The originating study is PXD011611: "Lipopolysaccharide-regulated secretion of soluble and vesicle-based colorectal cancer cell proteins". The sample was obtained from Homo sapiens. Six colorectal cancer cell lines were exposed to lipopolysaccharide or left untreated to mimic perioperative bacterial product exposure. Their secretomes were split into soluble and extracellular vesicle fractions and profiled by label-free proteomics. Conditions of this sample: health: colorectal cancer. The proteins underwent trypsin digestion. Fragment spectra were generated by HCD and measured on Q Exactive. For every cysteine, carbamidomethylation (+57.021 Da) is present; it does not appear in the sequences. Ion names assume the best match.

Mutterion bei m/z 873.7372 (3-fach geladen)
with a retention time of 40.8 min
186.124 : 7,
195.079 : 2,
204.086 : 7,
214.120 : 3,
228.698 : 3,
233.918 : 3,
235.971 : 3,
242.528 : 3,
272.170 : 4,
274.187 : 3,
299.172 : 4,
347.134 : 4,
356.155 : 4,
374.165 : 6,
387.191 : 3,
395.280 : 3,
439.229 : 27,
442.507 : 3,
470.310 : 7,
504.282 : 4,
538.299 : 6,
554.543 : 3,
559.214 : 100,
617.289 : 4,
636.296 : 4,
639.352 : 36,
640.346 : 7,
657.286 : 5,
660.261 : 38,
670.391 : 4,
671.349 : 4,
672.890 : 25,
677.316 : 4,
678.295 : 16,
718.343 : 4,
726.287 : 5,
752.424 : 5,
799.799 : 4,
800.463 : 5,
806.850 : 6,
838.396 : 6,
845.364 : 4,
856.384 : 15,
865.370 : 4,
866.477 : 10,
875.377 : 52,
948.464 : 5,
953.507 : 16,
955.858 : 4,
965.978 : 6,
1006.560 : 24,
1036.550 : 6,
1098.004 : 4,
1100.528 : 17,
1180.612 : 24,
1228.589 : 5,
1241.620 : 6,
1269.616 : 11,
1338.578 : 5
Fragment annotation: y5 = 639.352 | y3 = 439.229 | y9 = 1100.528 | y8 = 953.507 | y7 = 866.477 | b2 = 186.124 | y4 = 538.299 | y10 = 1228.589 | y6 = 752.424
Best match: GKLIEAEDNM[+15.9949]NCQM[+15.9949]SNITVTYR, probability 90%
Modified residues: oxidation on M10 and oxidation on M14; Precursor error: +4.7 ppm; Intensity explained: 21%; Backbone bonds with an ion: 9 of 21; Protein: Small nuclear ribonucleoprotein Sm D3 (SNRPD3, P62318); Residues: 30-51; Stretches of unproven order: G1-K2, L3-C12, T20-R22